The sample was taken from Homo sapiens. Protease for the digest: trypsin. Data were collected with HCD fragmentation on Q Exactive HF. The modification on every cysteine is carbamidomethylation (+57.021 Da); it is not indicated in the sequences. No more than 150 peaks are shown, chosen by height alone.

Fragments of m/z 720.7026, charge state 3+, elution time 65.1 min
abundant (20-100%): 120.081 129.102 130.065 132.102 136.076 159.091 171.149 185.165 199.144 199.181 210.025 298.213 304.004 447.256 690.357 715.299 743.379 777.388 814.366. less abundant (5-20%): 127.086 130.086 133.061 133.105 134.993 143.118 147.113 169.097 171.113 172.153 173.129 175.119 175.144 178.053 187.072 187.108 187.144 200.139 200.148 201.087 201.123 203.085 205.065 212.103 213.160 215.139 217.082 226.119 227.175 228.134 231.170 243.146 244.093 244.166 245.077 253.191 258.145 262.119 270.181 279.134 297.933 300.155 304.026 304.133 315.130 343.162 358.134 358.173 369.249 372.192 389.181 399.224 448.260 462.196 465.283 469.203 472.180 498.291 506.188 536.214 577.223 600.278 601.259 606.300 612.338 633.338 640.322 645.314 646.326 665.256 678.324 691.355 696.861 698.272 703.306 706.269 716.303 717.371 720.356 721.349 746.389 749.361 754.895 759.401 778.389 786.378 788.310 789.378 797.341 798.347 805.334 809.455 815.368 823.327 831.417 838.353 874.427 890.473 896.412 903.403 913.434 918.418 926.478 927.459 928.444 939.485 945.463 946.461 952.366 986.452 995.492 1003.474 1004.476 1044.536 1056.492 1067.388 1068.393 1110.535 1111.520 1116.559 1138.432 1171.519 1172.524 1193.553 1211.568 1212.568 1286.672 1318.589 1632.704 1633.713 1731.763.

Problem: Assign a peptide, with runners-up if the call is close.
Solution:
1) VVVAENFDEIVNNENKDVL (0.99)

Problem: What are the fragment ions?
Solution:
120.081,immonium F
132.102,y1
133.105,y1 isotope
171.149,a2
172.153,a2 isotope
199.144,b2
200.148,b2 isotope
213.160,y2-H2O
231.170,y2
270.181,internal-VVA
298.213,b3
300.155,internal-VAE
315.130,internal-AEN
358.134,internal-NNE
358.173,internal-NKD
369.249,b4
399.224,internal-VVAE
462.196,internal-AENF
472.180,internal-NNEN
498.291,b5
506.188,internal-ENFD
612.338,b6
717.371,y6
759.401,b7
831.417,y7
874.427,b8
927.459,y8-H2O
928.444,y8-NH3
945.463,y8
946.461,y8 isotope
986.452,b9-NH3
1003.474,b9
1004.476,b9 isotope
1044.536,y9
1116.559,b10

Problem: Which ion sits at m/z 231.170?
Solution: m/z: 231.170 | Ion: y2 | Description: the last 2 residues (VL), charge 1+

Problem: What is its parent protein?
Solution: Protein disulfide-isomerase A3 (PDIA3, P30101), residues 380 to 398.

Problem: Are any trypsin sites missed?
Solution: 1 missed: after K16.